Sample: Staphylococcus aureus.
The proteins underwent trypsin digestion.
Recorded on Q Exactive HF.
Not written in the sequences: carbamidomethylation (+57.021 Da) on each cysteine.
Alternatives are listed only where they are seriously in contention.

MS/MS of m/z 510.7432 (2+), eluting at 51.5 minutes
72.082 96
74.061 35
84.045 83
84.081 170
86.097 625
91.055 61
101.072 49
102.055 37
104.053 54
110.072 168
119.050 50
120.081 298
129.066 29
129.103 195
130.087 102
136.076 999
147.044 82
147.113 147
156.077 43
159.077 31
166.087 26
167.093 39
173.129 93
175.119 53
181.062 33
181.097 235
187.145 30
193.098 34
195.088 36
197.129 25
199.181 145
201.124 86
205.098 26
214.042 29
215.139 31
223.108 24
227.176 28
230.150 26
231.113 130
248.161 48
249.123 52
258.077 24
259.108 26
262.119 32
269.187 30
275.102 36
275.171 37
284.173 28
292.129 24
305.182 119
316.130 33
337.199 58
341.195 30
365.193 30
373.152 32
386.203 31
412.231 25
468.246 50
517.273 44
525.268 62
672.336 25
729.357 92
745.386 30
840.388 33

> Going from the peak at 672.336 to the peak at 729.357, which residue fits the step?
The step is 57.021; glycine (G) has residue mass 57.021 and matches it.

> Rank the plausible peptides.
  YQGFGYGTK, 99%

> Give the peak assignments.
[(74.061, "imm T"), (84.045, "imm Q-17"), (84.081, "imm K-17"), (101.072, "imm Q"), (120.081, "imm F"), (129.103, "y1-18"), (130.087, "y1-17"), (136.076, "imm Y"), (147.113, "y1"), (230.150, "y2-18"), (248.161, "y2"), (262.119, "internal GFG"), (275.102, "b2-17"), (292.129, "b2"), (305.182, "y3"), (468.246, "y4"), (525.268, "y5"), (672.336, "y6"), (729.357, "y7"), (840.388, "y8-17")]